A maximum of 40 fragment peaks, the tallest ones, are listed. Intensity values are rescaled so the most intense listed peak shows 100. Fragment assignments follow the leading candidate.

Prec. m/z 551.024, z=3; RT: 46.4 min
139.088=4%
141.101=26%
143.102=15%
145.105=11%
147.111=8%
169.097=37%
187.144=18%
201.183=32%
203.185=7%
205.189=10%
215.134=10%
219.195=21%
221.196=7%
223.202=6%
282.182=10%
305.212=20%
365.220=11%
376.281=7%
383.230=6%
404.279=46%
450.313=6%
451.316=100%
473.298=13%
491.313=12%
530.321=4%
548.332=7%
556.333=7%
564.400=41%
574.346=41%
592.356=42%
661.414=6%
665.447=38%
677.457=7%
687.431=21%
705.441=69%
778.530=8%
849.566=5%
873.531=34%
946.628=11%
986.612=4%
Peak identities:
mz,ion
451.316,y1 +K(+304.21)
564.400,y2 +L
665.447,y3 +T
778.530,y4 +I
849.566,y5 +A
946.628,y6 +P
404.279,b1 +(+304.21)-V
491.313,b2 +S
592.356,b3 +T
705.441,b4 +L
873.531,b6 +PA
986.612,b7 +I
473.298,b2-H2O
574.346,b3-H2O
687.431,b4-H2O
376.281,a1
141.101,int PA-CO
169.097,int PA
282.182,int LPA
383.230,int TLPA
305.212,cleaved tag
Matches:
#1 (+304.21)-VSTLPAITLK(+304.21) (confidence 99%)
Mods: an iTRAQ 8-plex tag on the N-terminus and an iTRAQ 8-plex tag on K10; Chemical formula: C62[13C]14H135N17[15N]2O20; Calculated mass: 1650.0541 Da; Matched intensity: 75%; Bonds covered: 9 of 9; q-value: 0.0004; Species: Homo sapiens; Measured neutral mass: 1650.050 Da

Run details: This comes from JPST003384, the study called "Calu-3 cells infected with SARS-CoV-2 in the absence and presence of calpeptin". Species: Homo sapiens. Sample conditions: strain: Calu-3; material: cells. Digestion enzyme: trypsin. The measurements were made on TripleTOF 5600.